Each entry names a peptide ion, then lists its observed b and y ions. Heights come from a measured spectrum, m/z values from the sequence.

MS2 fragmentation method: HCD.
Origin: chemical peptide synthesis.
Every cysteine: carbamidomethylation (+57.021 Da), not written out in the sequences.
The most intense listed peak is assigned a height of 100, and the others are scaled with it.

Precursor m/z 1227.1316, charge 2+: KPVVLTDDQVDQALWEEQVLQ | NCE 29
{147.08, 55} (y1)
{260.16, 35} (y2)
{424.29, 23} (b4)
{537.38, 40} (b5)
{705.37, 39} (b13^2)
{753.45, 37} (b7)
{761.91, 33} (b14^2)
{854.95, 34} (b15^2)
{919.47, 79} (b16^2)
{983.99, 60} (b17^2)
{1048.02, 61} (b18^2)
{1095.60, 52} (b10)
{1097.55, 100} (b19^2)
{1210.63, 41} (b11)
{1409.73, 26} (b13)
{1522.81, 33} (b14)

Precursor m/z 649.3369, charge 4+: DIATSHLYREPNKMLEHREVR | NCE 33
{175.12, 88} (y1)
{229.12, 44} (b2)
{274.19, 46} (y2)
{300.16, 11} (b3)
{348.70, 46} (y5^2)
{513.27, 5} (y12^3)
{619.66, 12} (y14^3)
{657.35, 20} (y15^3)
{703.04, 13} (y16^3)
{704.88, 18} (y11^2)
{732.05, 29} (y17^3)
{765.73, 33} (y18^3)
{769.40, 18} (y12^2)
{789.41, 100} (y19^3)

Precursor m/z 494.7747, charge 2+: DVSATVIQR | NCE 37
{175.12, 39} (y1)
{215.10, 52} (b2)
{258.17, 1} (y4^2)
{302.13, 11} (b3)
{303.18, 17} (y2)
{308.69, 1} (y5^2)
{344.21, 1} (y6^2)
{373.17, 1} (b4)
{416.26, 37} (y3)
{474.22, 1} (b5)
{515.33, 24} (y4)
{616.38, 42} (y5)
{687.41, 24} (y6)
{774.45, 100} (y7)
{873.52, 1} (y8)

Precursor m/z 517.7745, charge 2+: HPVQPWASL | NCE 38
{110.07, 36} (Imm-H)
{132.10, 80} (y1)
{219.13, 80} (y2)
{231.63, 11} (b4^2)
{235.12, 53} (b2)
{334.19, 19} (b3)
{373.19, 7} (b6^2)
{462.25, 100} (b4)
{559.30, 10} (b5)
{745.38, 11} (b6)
{816.42, 11} (b7)
{903.45, 4} (b8)

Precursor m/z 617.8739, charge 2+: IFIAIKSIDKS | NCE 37
{106.05, 2} (y1)
{234.14, 13} (y2)
{261.16, 100} (b2)
{339.20, 3} (y6^2)
{349.17, 10} (y3)
{374.24, 19} (b3)
{395.74, 2} (y7^2)
{431.26, 4} (y8^2)
{445.28, 15} (b4)
{462.26, 6} (y4)
{487.80, 7} (y9^2)
{549.29, 26} (y5)
{561.33, 5} (y10^2)
{677.38, 30} (y6)
{773.49, 3} (b7)
{790.47, 20} (y7)
{861.50, 45} (y8)
{974.59, 31} (y9)
{1121.66, 10} (y10)

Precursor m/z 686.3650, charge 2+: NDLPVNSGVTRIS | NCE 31
{106.05, 1} (y1)
{219.13, 1} (y2)
{230.08, 60} (b2)
{343.16, 45} (b3)
{375.24, 3} (y3)
{440.21, 3} (b4)
{466.76, 1} (y9^2)
{476.28, 6} (y4)
{515.29, 35} (y10^2)
{539.28, 1} (b5)
{571.83, 10} (y11^2)
{575.35, 3} (y5)
{577.30, 1} (b11^2)
{632.37, 11} (y6)
{719.40, 12} (y7)
{740.36, 1} (b7)
{833.45, 28} (y8)
{932.52, 10} (y9)
{1029.57, 100} (y10)
{1142.65, 3} (y11)
{1153.60, 1} (b11)

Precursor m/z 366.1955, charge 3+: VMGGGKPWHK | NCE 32
{147.11, 40} (y1)
{231.12, 9} (b2)
{284.17, 70} (y2)
{348.20, 2} (y5^2)
{376.71, 3} (y6^2)
{405.22, 13} (y7^2)
{433.74, 50} (y8^2)
{470.25, 14} (y3)
{499.26, 12} (y9^2)
{567.30, 100} (y4)
{695.40, 4} (y5)
{752.42, 6} (y6)
{809.44, 10} (y7)
{866.46, 35} (y8)

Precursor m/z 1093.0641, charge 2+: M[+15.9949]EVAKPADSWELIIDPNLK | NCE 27
{277.09, 17} (b2)
{376.15, 43} (b3)
{447.19, 25} (b4)
{471.29, 78} (y4)
{586.32, 14} (y5)
{699.40, 9} (y6)
{869.97, 10} (y15^2)
{905.49, 10} (y16^2)
{1327.73, 14} (y11)
{1599.81, 8} (b14)
{1610.84, 100} (y14)
{1714.84, 24} (b15)

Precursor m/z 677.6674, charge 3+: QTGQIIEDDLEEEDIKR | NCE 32
{175.12, 61} (y1)
{230.11, 22} (b2)
{287.14, 61} (b3)
{303.21, 24} (y2)
{395.21, 8} (y6^2)
{415.19, 7} (b4)
{416.30, 37} (y3)
{459.73, 10} (y7^2)
{516.27, 17} (y8^2)
{528.28, 15} (b5)
{531.32, 35} (y4)
{573.79, 21} (y9^2)
{631.30, 34} (y10^2)
{660.37, 57} (y5)
{695.82, 68} (y11^2)
{752.36, 97} (y12^2)
{789.41, 100} (y6)
{808.90, 25} (y13^2)
{901.44, 40} (y15^2)
{918.45, 86} (y7)
{1000.46, 10} (b9)
{1031.54, 23} (y8)
{1113.54, 5} (b10)
{1146.56, 16} (y9)
{1261.59, 36} (y10)
{1390.63, 30} (y11)
{1503.72, 14} (y12)

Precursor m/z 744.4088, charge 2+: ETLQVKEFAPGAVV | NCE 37
{118.09, 14} (y1)
{217.15, 95} (y2)
{231.10, 45} (b2)
{288.19, 2} (y3)
{344.18, 17} (b3)
{345.21, 2} (y4)
{442.27, 100} (y5)
{472.24, 64} (b4)
{488.26, 2} (b8^2)
{513.30, 10} (y6)
{571.31, 44} (b5)
{572.31, 10} (b10^2)
{600.82, 3} (b11^2)
{699.40, 7} (b6)
{828.45, 34} (b7)
{917.51, 9} (y9)
{975.51, 23} (b8)
{1046.55, 40} (b9)
{1200.63, 11} (b11)
{1271.66, 14} (b12)

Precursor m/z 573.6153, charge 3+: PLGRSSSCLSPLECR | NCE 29
{175.12, 5} (y1)
{211.14, 8} (b2)
{268.17, 3} (b3)
{335.15, 9} (y2)
{337.67, 44} (y5^2)
{381.18, 11} (y6^2)
{423.20, 34} (b8^2)
{424.27, 1} (b4)
{464.19, 9} (y3)
{479.74, 15} (b9^2)
{523.26, 24} (b10^2)
{571.78, 3} (b11^2)
{577.28, 12} (y4)
{628.33, 1} (b12^2)
{674.33, 100} (y5)
{754.85, 23} (y13^2)
{761.36, 37} (y6)
{811.39, 20} (y14^2)
{845.39, 16} (b8)
{874.45, 5} (y7)
{958.48, 8} (b9)
{1045.51, 11} (b10)

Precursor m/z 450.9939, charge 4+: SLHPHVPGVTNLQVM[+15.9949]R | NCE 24
{175.12, 7} (y1)
{201.12, 3} (b2)
{211.12, 7} (y3^2)
{275.14, 3} (y4^2)
{286.65, 4} (b5^2)
{322.15, 24} (y2)
{331.69, 10} (y5^2)
{336.18, 9} (b6^2)
{338.18, 16} (b3)
{384.71, 1} (b7^2)
{413.22, 15} (b8^2)
{418.23, 2} (b12^3)
{421.22, 97} (y3)
{462.76, 42} (b9^2)
{513.28, 31} (b10^2)
{549.28, 69} (y4)
{565.80, 8} (y10^2)
{570.30, 100} (b11^2)
{572.29, 21} (b5)
{626.84, 29} (b12^2)
{662.37, 7} (y5)
{671.36, 37} (b6)
{690.87, 4} (b13^2)
{776.41, 2} (y6)
{825.44, 4} (b8)
{877.46, 1} (y7)
{924.51, 9} (b9)
{1025.55, 3} (b10)
{1139.60, 3} (b11)

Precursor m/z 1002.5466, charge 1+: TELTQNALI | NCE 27
{231.10, 28} (b2)
{245.19, 4} (y2)
{344.18, 20} (b3)
{445.23, 18} (b4)
{558.32, 9} (y5)
{573.29, 16} (b5)
{659.37, 5} (y6)
{687.33, 22} (b6)
{758.37, 100} (b7)
{871.45, 27} (b8)

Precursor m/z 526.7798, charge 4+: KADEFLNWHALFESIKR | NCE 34
{175.12, 100} (y1)
{200.14, 13} (b2)
{252.17, 31} (y4^2)
{303.21, 40} (y2)
{315.17, 12} (b3)
{367.55, 38} (y9^3)
{390.22, 19} (y6^2)
{416.30, 21} (y3)
{444.21, 14} (b4)
{446.77, 19} (y7^2)
{482.28, 36} (y8^2)
{503.33, 87} (y4)
{550.81, 91} (y9^2)
{554.30, 14} (y13^3)
{571.27, 22} (b9^2)
{591.28, 36} (b5)
{606.79, 44} (b10^2)
{632.37, 51} (y5)
{643.85, 29} (y10^2)
{659.34, 17} (y16^3)
{663.34, 59} (b11^2)
{700.88, 59} (y11^2)
{736.87, 15} (b12^2)
{757.42, 47} (y12^2)
{779.44, 59} (y6)
{801.39, 25} (b13^2)
{818.40, 19} (b7)
{830.95, 43} (y13^2)
{892.53, 41} (y7)
{895.47, 17} (y14^2)
{963.56, 42} (y8)
{1100.62, 19} (y9)